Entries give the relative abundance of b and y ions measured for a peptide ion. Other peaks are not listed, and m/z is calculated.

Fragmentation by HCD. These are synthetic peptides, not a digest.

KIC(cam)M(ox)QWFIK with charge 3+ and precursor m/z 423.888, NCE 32
147.113 100 y1
201.612 3 b3(2+)
204.136 4 y3(2+)
242.186 17 b2
260.197 43 y2
361.205 7 y5(2+)
402.217 28 b3
407.265 49 y3
549.252 4 b4
593.345 21 y4
677.311 10 b5
721.403 3 y5
863.390 4 b6

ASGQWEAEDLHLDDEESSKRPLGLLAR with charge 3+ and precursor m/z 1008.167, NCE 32
159.076 29 b2
175.119 29 y1
216.098 3 b3
246.156 3 y2
344.156 50 b4
359.240 3 y3
448.295 4 y8(2+)
472.324 2 y4
512.343 4 y9(2+)
529.346 3 y5
530.236 30 b5
555.859 4 y10(2+)
599.375 26 y11(2+)
659.278 22 b6
663.896 16 y12(2+)
728.418 56 y13(2+)
730.315 10 b7
739.482 26 y7
785.931 51 y14(2+)
843.444 45 y15(2+)
859.358 6 b8
895.584 2 y8
899.987 64 y16(2+)
968.516 100 y17(2+)
974.385 8 b9
1025.058 71 y18(2+)
1082.572 50 y19(2+)
1087.469 5 b10
1147.093 47 y20(2+)
1182.611 90 y21(2+)
1224.528 10 b11
1247.133 58 y22(2+)
1337.612 5 b12
1340.172 40 y23(2+)
1424.691 3 b26(2+)
1432.712 4 y25(2+)
1452.639 4 b13
1455.828 9 y13
1567.666 3 b14
1570.855 4 y14

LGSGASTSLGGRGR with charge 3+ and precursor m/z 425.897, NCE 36
171.113 31 b2
175.119 15 y1
194.624 1 y3(2+)
223.135 1 y4(2+)
232.140 10 y2
251.646 5 y5(2+)
258.145 4 b3
308.188 7 y6(2+)
315.166 1 b4
351.704 18 y7(2+)
388.242 1 y3
402.228 23 y8(2+)
445.263 2 y4
445.744 55 y9(2+)
481.262 29 y10(2+)
502.284 18 y5
509.773 44 y11(2+)
551.286 1 b13(2+)
553.289 53 y12(2+)
581.800 100 y13(2+)
615.369 9 y6
702.401 14 y7
803.448 8 y8
890.480 8 y9
961.517 1 y10

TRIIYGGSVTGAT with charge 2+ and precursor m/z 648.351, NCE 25
120.066 45 y1
191.103 38 y2
248.124 19 y3
258.156 7 b2
349.172 66 y4
371.240 7 b3
424.735 8 b8(2+)
448.240 9 y5
474.269 11 b9(2+)
484.324 58 b4
524.793 50 b10(2+)
553.304 64 b11(2+)
588.822 100 b12(2+)
592.294 3 y7
647.388 41 b5
649.315 13 y8
704.409 12 b6
761.430 12 b7
812.378 19 y9
848.462 29 b8
925.463 2 y10
947.531 94 b9
1038.547 2 y11
1048.579 66 b10
1105.600 49 b11
1176.637 21 b12

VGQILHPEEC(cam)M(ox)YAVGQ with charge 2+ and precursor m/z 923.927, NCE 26
147.076 33 y1
157.097 3 b2
204.098 60 y2
285.156 12 b3
303.166 37 y3
374.203 12 y4
398.240 5 b4
511.324 5 b5
537.267 5 y5
582.279 9 b10(2+)
648.383 35 b6
655.797 68 b11(2+)
684.302 3 y6
737.329 71 b12(2+)
745.436 1 b7
772.847 100 b13(2+)
822.381 16 b14(2+)
844.333 1 y7
850.892 6 b15(2+)
874.478 7 b8
1003.521 11 b9
1163.551 9 b10
1199.471 4 y10
1310.587 21 b11
1336.530 4 y11
1449.614 2 y12
1473.650 17 b12
1544.687 44 b13
1643.756 19 b14
1700.777 6 b15

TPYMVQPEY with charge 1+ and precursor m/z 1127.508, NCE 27
182.081 1 y1
199.108 2 b2
311.124 3 y2
362.171 13 b3
408.177 27 y3
493.212 29 b4
536.235 18 y4
592.280 47 b5
635.304 2 y5
720.339 100 b6
766.344 2 y6
817.391 3 b7
929.407 2 y7
946.434 6 b8
1026.460 1 y8

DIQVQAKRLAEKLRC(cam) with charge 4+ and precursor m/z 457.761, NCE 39
179.048 20 y1
224.620 1 y3(2+)
229.118 20 b2
288.668 6 y4(2+)
335.150 17 y2
349.203 1 y8(3+)
353.189 1 y5(2+)
357.177 4 b3
388.708 2 y6(2+)
391.901 1 y9(3+)
392.222 1 b7(2+)
415.580 7 y10(3+)
445.250 2 y7(2+)
448.234 30 y3
470.272 1 b8(2+)
491.289 8 y12(3+)
523.300 23 y8(2+)
533.975 1 y13(3+)
576.329 23 y4
587.348 30 y9(2+)
622.866 81 y10(2+)
686.896 100 y11(2+)
705.371 14 y5
736.430 17 y12(2+)
776.408 11 y6
783.436 1 b7
800.459 2 y13(2+)
889.492 10 y7

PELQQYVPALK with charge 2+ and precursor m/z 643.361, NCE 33
147.113 43 y1
227.103 60 b2
260.197 30 y2
331.234 5 y3
340.187 24 b3
428.287 100 y4
468.245 10 b4
527.355 12 y5
596.304 10 b5
759.367 13 b6
818.477 14 y7
858.436 14 b7
946.536 8 y8
1026.526 23 b9
1059.620 13 y9
1139.609 12 b10
1188.662 9 y10

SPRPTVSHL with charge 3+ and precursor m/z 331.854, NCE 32
132.102 18 y1
171.100 8 b3(2+)
178.600 1 y3(2+)
269.161 71 y2
319.685 6 b6(2+)
341.193 24 b3
356.193 51 y3
405.235 20 y7(2+)
453.761 26 y8(2+)
455.261 13 y4
539.294 14 b5
556.309 14 y5
638.362 100 b6
653.362 11 y6
725.394 5 b7

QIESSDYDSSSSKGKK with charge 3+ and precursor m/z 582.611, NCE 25
147.113 5 y1
242.150 10 b2
317.698 1 y6(2+)
332.229 2 y3
361.214 1 y7(2+)
371.193 2 b3
404.730 10 y8(2+)
462.243 7 y9(2+)
543.775 17 y10(2+)
547.356 1 y5
601.288 21 y11(2+)
634.388 2 y6
644.804 48 y12(2+)
660.284 1 b6
688.320 100 y13(2+)
721.420 2 y7
752.842 89 y14(2+)
800.360 3 b15(2+)
808.452 4 y8
809.384 6 y15(2+)
823.347 1 b7
923.479 2 y9
938.374 1 b8

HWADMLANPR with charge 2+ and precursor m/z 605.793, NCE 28
175.119 2 y1
272.172 6 y2
324.146 68 b2
386.215 4 y3
395.183 5 b3
413.189 1 b7(2+)
457.252 7 y4
510.210 8 b4
537.263 5 y9(2+)
570.336 7 y5
641.250 2 b5
701.376 19 y6
754.334 3 b6
816.403 21 y7
825.371 2 b7
887.440 100 y8
939.414 4 b8
1073.520 46 y9

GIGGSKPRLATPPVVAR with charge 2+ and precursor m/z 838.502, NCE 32
171.113 13 b2
175.119 100 y1
246.156 8 y2
285.156 7 b4
372.188 6 b5
500.283 5 b6
568.333 5 b12(2+)
588.864 31 y11(2+)
616.859 23 b13(2+)
638.398 42 y6
652.912 20 y12(2+)
666.393 41 b14(2+)
696.428 5 y13(2+)
715.928 26 b15(2+)
739.446 15 y7
751.446 10 b16(2+)
753.449 19 y15(2+)
810.483 17 y8
923.567 30 y9
1038.605 28 b11
1331.779 23 b14
1430.848 12 b15
1501.885 40 b16

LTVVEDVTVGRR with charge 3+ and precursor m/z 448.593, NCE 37
175.119 51 y1
194.624 1 y3(2+)
215.139 22 b2
244.159 3 y4(2+)
294.682 11 y5(2+)
344.217 100 y6(2+)
388.242 10 y3
401.730 34 y7(2+)
466.251 42 y8(2+)
487.310 10 y4
515.786 77 y9(2+)
565.320 60 y10(2+)
585.330 1 b11(2+)
588.358 17 y5
615.844 34 y11(2+)
687.426 9 y6
802.453 9 y7
857.461 2 b8
931.496 9 y8
956.530 1 b9
1013.551 8 b10
1030.564 5 y9